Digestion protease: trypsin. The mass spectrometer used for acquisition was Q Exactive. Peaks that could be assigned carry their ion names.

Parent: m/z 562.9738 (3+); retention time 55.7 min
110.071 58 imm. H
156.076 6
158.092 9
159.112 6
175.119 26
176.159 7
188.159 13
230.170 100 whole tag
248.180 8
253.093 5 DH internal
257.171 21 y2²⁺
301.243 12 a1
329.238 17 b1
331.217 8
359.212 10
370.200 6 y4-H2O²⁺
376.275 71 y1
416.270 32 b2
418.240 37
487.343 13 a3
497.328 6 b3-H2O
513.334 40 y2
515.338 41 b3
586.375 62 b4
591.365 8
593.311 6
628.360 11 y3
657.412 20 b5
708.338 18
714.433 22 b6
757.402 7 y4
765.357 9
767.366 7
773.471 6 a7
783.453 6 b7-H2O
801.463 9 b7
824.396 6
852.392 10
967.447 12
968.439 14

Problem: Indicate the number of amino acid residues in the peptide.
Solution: 12 residues long.

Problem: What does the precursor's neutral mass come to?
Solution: It comes to 1685.900 Da, via (m/z − 1.00728) × 3.

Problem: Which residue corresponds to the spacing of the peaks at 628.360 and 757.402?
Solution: The residue matching the gap of 129.042 is glutamate (E), residue mass 129.043.

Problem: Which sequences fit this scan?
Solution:
  (tmt)-VSVAAGSEEDHK(tmt) (high)

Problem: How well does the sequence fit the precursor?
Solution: The error is +0.3 ppm, given a calculated m/z of 562.9736.

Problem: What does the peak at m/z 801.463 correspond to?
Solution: The peak at m/z 801.463 is b7: the first 7 residues (VSVAAGS), charge 1+.

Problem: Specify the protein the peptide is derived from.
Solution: DNA-directed RNA polymerase I subunit RPA49 (POLR1E, Q9GZS1), residues 384 to 395.

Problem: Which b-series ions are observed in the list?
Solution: b1, b2, b3, b4, b5, b6 and b7.